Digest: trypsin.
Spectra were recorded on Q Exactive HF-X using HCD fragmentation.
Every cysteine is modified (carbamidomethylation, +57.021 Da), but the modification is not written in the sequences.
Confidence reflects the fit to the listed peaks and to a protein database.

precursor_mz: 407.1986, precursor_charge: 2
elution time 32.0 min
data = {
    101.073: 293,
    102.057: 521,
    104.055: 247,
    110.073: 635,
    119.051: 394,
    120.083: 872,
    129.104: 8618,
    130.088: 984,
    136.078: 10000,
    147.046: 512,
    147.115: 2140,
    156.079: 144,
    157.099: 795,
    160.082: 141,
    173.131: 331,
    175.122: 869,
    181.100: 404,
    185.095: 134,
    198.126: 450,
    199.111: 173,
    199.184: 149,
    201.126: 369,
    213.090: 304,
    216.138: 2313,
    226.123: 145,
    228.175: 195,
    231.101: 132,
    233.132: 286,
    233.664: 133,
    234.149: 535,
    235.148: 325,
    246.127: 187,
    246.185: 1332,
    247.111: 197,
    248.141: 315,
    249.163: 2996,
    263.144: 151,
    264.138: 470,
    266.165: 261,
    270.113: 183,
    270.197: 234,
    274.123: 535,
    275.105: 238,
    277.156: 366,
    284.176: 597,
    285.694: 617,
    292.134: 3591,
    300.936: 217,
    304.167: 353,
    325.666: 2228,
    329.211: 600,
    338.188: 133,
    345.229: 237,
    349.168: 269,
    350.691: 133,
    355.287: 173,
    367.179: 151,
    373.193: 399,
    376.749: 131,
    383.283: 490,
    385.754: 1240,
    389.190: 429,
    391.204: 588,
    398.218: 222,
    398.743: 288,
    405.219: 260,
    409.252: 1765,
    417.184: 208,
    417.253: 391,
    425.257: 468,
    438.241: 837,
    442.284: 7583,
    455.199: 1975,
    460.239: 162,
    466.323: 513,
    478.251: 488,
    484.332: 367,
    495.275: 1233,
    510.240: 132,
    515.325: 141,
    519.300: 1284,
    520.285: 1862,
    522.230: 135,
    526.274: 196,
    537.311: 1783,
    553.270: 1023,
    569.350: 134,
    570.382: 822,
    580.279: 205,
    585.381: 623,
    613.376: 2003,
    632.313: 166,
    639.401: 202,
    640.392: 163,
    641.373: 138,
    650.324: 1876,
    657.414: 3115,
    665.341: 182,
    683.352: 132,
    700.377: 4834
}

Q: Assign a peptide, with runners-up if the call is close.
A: {"YPDGFSK": "98%"}

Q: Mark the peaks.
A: 120.083 imm(F), 129.104 y1-H2O+, 130.088 y1-NH3+, 136.078 imm(Y), 147.115 y1+, 216.138 y2-H2O+, 233.132 a2+, 234.149 y2+, 270.113 internal PDG, 274.123 internal GFS-H2O, 292.134 internal GFS, 325.666 y6++, 417.184 internal PDGF, 438.241 y4+, 553.270 y5+, 632.313 y6-H2O+, 650.324 y6+
Probably mixed in: RLLTELPNHK, 3+, precursor 407.58. Ions: 270.197 b2+, 284.176 y2+, 383.283 b3+, 398.218 y3+, 484.332 b4+, 495.275 y4+, 613.376 b5+